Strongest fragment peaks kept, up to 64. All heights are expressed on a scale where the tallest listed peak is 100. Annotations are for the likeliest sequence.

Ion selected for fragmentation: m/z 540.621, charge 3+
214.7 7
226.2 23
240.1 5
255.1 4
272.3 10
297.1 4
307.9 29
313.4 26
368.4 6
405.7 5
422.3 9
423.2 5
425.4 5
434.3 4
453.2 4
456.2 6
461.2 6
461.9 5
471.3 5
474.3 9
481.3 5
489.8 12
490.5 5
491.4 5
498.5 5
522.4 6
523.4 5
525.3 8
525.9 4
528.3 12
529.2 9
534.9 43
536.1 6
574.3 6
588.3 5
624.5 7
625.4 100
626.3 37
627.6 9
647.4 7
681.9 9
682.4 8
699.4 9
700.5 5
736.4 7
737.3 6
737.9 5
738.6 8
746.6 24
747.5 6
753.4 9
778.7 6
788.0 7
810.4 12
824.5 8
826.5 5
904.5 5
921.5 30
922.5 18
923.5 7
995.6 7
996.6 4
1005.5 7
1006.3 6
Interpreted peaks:
m/z 272.3: y2 +PR
m/z 471.3: y4 +QA
m/z 528.3: y5 +G
m/z 625.4: y6 +P
m/z 313.4: y6++
m/z 753.4: y7 +Q
m/z 824.5: y8 +A
m/z 921.5: y9 +P
m/z 525.3: y10++ +K
m/z 624.5: y12++ +TP
m/z 681.9: y13++ +D
m/z 746.6: y14++ +E
m/z 474.3: b4
m/z 699.4: b6 +PK
m/z 434.3: b8++ +PA
m/z 995.6: b9 +Q
m/z 498.5: b9++
m/z 255.1: y2-NH3
m/z 456.2: b4-H2O
m/z 534.9: precursor-H2O+++
m/z 626.3: y6 isotope
m/z 700.5: b6 isotope
m/z 922.5: y9 isotope
m/z 996.6: b9 isotope
Best hit: KEDTPKPAQPGQAPR (confidence 99%)
Mods: none; Molecular formula: C69H114N22O23; Cleavages seen: 12 of 14; Order not shown by the fragments: Q12-A13, P14-R15

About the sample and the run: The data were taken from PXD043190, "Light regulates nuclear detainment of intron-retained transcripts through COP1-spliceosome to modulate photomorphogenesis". Species sampled: Arabidopsis thaliana. The protease used was trypsin. Peptides were fragmented with HCD and the spectra were recorded on Orbitrap Fusion. Fragment tolerance: 0.5 m/z.